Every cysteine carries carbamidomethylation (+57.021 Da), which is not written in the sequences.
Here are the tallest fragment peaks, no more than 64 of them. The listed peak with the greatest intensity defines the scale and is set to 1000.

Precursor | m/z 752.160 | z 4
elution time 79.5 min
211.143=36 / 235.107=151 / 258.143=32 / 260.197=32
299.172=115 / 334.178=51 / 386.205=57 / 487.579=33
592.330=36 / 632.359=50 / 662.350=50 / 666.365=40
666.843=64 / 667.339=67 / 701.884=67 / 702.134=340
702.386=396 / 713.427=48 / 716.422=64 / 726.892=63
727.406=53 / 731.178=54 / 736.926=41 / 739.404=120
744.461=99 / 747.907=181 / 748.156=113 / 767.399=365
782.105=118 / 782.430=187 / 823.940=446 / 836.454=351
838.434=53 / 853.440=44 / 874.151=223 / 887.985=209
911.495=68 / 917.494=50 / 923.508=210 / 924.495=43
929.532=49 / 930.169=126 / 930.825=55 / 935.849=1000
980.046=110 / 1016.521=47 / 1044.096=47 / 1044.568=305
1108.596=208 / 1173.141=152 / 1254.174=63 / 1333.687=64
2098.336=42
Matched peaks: y24³⁺ = 935.849, y14²⁺ = 823.940, y24⁴⁺+i = 702.386, y13²⁺ = 767.399, y21³⁺ = 836.454, y24⁴⁺ = 702.134, y22³⁺ = 874.151, y16²⁺ = 923.508, y15²⁺ = 887.985, y19²⁺ = 1108.596, precursor-NH3⁴⁺ = 747.907, y19³⁺ = 739.404, y20³⁺ = 782.105, int GQL = 299.172, precursor-NH3⁴⁺+i = 748.156, y17²⁺ = 980.046, b24³⁺ = 911.495, y12²⁺ = 701.884, y21²⁺ = 1254.174, b4 = 386.205, b6 = 662.350, y5 = 632.359, y18²⁺ = 1044.096, b13²⁺ = 736.926, y11²⁺ = 666.365, y15³⁺ = 592.330, b3 = 258.143
Peptide: TVGQLYKEQLAKLMATLRNTNPNFVR (near certain)
PTMs: none
Monoisotopic mass: 3004.6280 Da
Explained intensity: 71%
Bonds covered: 16 of 25

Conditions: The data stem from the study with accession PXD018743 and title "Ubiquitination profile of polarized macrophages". Sample origin: Mus musculus. Conditions of this sample: material: macrophages; treatment: lipopolysaccharide; extract: K-ε-GG ubiquitin remnant peptide enrichment. Digested with trypsin. Mass spectrometer: Q Exactive. Fragmentation method: HCD.